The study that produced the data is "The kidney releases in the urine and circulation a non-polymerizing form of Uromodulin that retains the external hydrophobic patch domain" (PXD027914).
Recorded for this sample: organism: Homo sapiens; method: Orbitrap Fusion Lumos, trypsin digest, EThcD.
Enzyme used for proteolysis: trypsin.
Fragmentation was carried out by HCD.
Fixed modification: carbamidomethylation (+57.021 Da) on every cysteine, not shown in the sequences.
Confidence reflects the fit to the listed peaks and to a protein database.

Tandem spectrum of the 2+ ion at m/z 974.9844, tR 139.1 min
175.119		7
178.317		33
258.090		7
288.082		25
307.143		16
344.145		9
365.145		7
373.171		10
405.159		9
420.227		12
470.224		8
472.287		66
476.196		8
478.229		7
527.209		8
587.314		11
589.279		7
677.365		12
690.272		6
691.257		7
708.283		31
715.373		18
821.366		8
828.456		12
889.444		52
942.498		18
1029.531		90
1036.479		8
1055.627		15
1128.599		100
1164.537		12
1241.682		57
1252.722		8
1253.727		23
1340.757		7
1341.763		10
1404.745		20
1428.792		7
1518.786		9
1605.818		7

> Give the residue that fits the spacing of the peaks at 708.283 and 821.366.
The spacing of 113.083 matches leucine or isoleucine (L/I), whose residue mass is 113.084.

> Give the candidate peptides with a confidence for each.
DDLSNYIVSNIQDPISR
Match probability: 0.99

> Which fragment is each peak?
y_1+ (175.119); b_3+ (344.145); internal SNY (365.145); y_4+ (472.287); internal LSNY (478.229); b_5-H2O+ (527.209); y_5+ (587.314); b_6-H2O+ (690.272); b_6-NH3+ (691.257); b_6+ (708.283); y_6+ (715.373); b_7+ (821.366); y_7+ (828.456); y_8+ (942.498); y_9+ (1029.531); y_10+ (1128.599); y_11+ (1241.682); y_12+ (1404.745); y_13+ (1518.786); y_14+ (1605.818)